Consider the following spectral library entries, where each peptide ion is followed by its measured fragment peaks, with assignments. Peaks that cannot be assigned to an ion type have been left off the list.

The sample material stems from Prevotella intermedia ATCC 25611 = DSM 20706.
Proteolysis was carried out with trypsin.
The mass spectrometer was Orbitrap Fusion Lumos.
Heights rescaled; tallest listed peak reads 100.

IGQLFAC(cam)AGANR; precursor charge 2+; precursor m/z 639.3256
101.07	22	imm. Q
120.08	9	imm. F
143.12	2	a2
158.09	3	y1-NH3
171.11	7	b2
175.12	13	y1
186.09	13	int. GQ
214.15	5	int. QL-CO
233.16	4	int. LF-CO
242.15	5	int. QL
261.16	6	int. LF
271.18	7	a3
289.16	3	y2
299.17	62	b3
360.20	4	y3
384.26	4	a4
412.26	5	b4
417.22	13	y4
446.24	5	int. GQLF
488.26	15	y5
648.29	31	y6
719.32	73	y7
849.36	3	y8-NH3
866.39	100	y8
979.48	41	y9
1107.53	2	y10
1147.53	3	y11-NH3
1164.56	14	y11
Chance of being right: 0.99